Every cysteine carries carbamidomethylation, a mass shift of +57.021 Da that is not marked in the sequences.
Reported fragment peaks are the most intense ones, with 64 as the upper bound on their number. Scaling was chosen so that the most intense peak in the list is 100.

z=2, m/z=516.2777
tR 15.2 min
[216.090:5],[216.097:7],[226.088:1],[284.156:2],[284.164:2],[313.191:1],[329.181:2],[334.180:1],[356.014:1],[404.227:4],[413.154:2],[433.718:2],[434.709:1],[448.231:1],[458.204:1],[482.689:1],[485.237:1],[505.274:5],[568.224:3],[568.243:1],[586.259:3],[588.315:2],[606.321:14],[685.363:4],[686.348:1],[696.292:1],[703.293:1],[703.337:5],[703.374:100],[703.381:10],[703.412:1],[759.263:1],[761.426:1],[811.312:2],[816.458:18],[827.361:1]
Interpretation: TNLPTTSAAR (confident)
Matched intensity: 75%
Bond coverage: 5 of 9
Source protein: Proline/serine-rich coiled-coil protein 1 (Psrc1, Q9D0P7)
Protein's organism: Mus musculus
Order not shown by the fragments: T1-N2, S7-R10
Identified fragments: b2+ (216.097); b3+ (329.181); y4+ (404.227); y5+ (505.274); y6-H2O+ (588.315); y6+ (606.321); y7-H2O+ (685.363); y7-NH3+ (686.348); y7+ (703.374); y8+ (816.458)

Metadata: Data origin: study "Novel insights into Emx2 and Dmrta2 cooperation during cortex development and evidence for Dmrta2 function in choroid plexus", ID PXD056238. Derived from Mus musculus. Protein cleavage by trypsin. MS/MS acquired on timsTOF Pro.